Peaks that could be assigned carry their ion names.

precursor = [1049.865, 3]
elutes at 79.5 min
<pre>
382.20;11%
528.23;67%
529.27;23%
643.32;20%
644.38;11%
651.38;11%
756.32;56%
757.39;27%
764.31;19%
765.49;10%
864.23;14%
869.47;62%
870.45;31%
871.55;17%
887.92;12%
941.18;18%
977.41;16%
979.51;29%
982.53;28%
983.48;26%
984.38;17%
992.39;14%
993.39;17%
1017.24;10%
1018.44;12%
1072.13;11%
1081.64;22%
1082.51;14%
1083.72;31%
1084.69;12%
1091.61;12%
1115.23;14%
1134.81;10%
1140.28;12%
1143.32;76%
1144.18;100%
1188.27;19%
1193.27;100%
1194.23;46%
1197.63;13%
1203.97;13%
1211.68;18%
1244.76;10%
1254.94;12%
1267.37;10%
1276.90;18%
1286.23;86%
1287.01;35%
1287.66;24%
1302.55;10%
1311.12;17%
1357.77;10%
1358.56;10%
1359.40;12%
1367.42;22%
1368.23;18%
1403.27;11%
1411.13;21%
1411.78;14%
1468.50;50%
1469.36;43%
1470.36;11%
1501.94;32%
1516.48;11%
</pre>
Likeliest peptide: no peptide assigned
Neutral mass: 3146.573 Da

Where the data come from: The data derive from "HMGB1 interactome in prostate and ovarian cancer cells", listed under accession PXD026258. The sample under study is from Homo sapiens. Sample conditions: material: cancer cells. Protease for the digest: trypsin. Acquisition: CID on LTQ Orbitrap Velos. Low-resolution MS/MS; allow 0.5 m/z on fragment masses.